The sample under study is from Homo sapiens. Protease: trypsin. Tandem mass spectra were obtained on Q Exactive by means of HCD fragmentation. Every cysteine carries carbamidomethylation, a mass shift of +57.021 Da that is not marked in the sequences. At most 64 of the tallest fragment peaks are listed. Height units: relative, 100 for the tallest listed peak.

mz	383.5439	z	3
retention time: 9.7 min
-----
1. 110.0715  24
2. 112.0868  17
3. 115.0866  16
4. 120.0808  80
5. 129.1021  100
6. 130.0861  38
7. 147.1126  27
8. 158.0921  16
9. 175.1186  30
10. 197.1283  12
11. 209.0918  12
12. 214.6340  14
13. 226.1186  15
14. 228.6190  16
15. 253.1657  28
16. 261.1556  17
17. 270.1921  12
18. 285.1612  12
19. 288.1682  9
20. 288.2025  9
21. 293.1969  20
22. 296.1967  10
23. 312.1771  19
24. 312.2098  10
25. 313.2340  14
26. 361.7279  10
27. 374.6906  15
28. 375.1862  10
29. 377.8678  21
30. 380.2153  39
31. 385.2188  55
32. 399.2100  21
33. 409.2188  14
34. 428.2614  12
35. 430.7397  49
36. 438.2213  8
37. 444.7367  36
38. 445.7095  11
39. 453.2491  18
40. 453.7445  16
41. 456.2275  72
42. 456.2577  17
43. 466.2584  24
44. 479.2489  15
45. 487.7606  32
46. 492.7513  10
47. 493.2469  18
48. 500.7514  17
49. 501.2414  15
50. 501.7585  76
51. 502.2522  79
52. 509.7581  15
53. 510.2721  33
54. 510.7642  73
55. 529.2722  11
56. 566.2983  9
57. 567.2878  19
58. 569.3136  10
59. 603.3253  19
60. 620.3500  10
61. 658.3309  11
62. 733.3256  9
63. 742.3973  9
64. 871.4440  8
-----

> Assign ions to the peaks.
112.0868 -> imm(R-17); 120.0808 -> imm(F); 129.1021 -> y_1-18; 130.0861 -> y_1-17; 147.1126 -> y_1; 253.1657 -> b_2-17; 261.1556 -> y_2; 270.1921 -> b_2; 377.8678 -> p-17(3+); 380.2153 -> b_6(2+); 385.2188 -> b_3; 428.2614 -> a_4; 444.7367 -> b_7(2+); 456.2577 -> b_4; 492.7513 -> b_8-18(2+); 493.2469 -> b_8-17(2+); 501.7585 -> b_8(2+); 509.7581 -> y_8-17(2+); 529.2722 -> y_4-17; 603.3253 -> b_5; 742.3973 -> b_6-17; 871.4440 -> b_7-17

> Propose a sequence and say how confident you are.
IRDAFRENK [0.99]

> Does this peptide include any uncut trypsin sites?
2, on the C-terminal side of R2 and R6.

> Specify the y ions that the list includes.
y1 and y2.